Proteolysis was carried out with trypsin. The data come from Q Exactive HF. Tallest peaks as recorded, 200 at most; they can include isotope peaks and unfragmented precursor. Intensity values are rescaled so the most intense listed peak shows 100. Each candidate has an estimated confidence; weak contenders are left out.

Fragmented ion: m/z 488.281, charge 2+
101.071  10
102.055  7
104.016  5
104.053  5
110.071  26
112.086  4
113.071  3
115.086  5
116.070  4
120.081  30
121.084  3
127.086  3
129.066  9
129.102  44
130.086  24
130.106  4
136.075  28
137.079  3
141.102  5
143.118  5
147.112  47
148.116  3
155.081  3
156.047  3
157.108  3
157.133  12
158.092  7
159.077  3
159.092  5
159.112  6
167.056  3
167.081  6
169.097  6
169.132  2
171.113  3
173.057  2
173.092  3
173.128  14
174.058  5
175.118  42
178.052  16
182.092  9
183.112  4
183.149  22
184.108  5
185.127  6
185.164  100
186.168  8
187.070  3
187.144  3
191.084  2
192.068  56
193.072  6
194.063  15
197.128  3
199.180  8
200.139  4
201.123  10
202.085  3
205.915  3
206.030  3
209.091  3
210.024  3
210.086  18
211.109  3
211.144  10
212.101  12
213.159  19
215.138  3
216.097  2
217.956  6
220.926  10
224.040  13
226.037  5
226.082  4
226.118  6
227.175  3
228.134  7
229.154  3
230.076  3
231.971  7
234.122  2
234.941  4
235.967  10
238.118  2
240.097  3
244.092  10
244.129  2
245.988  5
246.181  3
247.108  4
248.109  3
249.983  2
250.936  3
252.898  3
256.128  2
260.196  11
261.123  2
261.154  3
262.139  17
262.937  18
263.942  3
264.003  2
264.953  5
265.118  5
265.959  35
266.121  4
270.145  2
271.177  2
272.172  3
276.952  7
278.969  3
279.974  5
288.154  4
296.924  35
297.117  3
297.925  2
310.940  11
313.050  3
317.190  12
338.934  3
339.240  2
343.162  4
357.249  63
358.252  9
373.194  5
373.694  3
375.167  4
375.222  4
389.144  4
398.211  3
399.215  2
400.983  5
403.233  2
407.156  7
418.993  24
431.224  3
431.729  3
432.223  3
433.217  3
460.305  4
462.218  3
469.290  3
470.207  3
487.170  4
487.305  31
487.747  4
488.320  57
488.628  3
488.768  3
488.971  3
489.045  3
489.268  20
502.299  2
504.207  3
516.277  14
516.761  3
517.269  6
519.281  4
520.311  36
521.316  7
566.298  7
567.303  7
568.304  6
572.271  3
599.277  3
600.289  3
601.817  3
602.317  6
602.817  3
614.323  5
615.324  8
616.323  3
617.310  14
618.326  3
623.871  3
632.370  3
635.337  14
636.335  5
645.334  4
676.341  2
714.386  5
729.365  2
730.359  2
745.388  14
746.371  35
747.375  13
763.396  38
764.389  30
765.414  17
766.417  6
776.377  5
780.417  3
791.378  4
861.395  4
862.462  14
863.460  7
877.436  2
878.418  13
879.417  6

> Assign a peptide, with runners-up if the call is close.
LVQDYPIK
How sure: 99%

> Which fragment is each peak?
147.11: y1, 260.20: y2, 357.25: y3, 520.31: y4, 635.34: y5, 763.40: y6, 862.46: y7, 213.16: b2, 129.10: y1-H2O, 130.09: y1-NH3, 339.24: y3-H2O, 502.30: y4-H2O, 745.39: y6-H2O, 746.37: y6-NH3, 373.19: y6-H2O(2+), 185.16: a2, 343.16: internal VQD, 407.16: internal QDY, 504.21: internal QDYP, 101.07: imm(Q), 136.08: imm(Y), 130.11: y1-H2O 13C, 137.08: imm(Y) 13C, 148.12: y1 13C, 186.17: a2 13C, 358.25: y3 13C, 373.69: y6-H2O(2+) 13C, 521.32: y4 13C, 636.34: y5 13C, 747.38: y6-NH3 13C, 863.46: y7 13C

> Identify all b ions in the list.
b2.

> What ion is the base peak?
It is a2 at m/z 185.164: the first 2 residues (LV), charge 1+, minus CO.